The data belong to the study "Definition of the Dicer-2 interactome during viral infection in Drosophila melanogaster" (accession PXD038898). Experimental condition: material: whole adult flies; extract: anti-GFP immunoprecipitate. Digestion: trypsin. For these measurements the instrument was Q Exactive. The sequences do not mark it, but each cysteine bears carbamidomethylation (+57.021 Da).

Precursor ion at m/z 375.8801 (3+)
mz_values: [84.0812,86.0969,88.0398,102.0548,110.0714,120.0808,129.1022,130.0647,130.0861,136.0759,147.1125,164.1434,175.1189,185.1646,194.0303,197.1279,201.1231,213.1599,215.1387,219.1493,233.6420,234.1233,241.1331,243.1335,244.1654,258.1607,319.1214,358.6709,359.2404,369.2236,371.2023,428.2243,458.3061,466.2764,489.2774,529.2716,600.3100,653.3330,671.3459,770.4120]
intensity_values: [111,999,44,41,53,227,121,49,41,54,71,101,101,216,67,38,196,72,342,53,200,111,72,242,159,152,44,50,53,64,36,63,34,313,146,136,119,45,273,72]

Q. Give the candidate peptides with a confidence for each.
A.
* IELVAATGHSK - 99%

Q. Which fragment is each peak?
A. y1 (147.1125) | y3 (371.2023) | y4 (428.2243) | y5 (529.2716) | y6 (600.3100) | y7 (671.3459) | y8 (770.4120) | b2 (243.1335) | y1-H2O (129.1022) | y1-NH3 (130.0861) | y7-H2O (653.3330) | a2 (215.1387) | int. LV-CO (185.1646) | int. LV (213.1599) | Imm-K-NH3 (84.0812) | Imm-L/I (86.0969) | Imm-E (102.0548) | Imm-H (110.0714)

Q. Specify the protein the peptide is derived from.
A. Cleavage and polyadenylation specificity factor subunit 1 (Cpsf160, Q9V726), residues 526 to 536.

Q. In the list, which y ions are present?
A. y1, y3, y4, y5, y6, y7 and y8.

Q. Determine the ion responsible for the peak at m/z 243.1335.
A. Ion: b2. m/z: 243.1335. Corresponds to the first 2 residues (IE), charge 1+.

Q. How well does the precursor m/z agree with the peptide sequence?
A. The deviation from the calculated m/z of 375.8803 is -0.4 ppm.